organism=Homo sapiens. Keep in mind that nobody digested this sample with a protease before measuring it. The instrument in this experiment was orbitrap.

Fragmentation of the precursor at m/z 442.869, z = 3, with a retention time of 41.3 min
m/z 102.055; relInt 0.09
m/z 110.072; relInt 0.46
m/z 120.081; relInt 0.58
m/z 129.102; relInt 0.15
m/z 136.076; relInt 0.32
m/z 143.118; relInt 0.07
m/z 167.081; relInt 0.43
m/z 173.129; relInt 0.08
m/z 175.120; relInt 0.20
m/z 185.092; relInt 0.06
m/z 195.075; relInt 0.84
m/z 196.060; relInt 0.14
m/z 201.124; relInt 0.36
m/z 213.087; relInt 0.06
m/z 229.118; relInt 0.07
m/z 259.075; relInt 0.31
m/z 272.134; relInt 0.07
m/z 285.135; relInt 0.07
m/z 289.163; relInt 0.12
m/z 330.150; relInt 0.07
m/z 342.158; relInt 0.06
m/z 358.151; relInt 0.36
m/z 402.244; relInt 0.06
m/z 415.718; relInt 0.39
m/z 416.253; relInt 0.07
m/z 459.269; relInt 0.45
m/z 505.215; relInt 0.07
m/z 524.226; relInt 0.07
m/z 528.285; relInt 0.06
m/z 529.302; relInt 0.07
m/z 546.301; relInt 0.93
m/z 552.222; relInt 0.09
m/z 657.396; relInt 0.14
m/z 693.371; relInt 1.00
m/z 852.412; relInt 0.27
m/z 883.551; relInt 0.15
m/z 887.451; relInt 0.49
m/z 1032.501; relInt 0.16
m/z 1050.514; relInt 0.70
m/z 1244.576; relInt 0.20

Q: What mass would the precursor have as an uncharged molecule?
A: Subtract 1.00728 from the m/z and multiply the result by 3: 1325.585 Da.

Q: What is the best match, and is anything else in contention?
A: EM(ox)YGHFSGINR
Confidence: 0.99

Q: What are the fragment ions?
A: 693.371 is y6; 546.301 is y5; 1050.514 is y9; 120.081 is imm. F; 887.451 is y8; 110.072 is imm. H; 459.269 is y4; 415.718 is y7++; 358.151 is int YGH; 136.076 is imm. Y; 259.075 is b2-H2O; 175.120 is y1; 1032.501 is y9-H2O; 289.163 is y2; 102.055 is a1; 285.135 is int HF; 272.134 is y2-NH3; 528.285 is y5-H2O; 342.158 is int GHF; 402.244 is y3; 213.087 is b2-CH4SO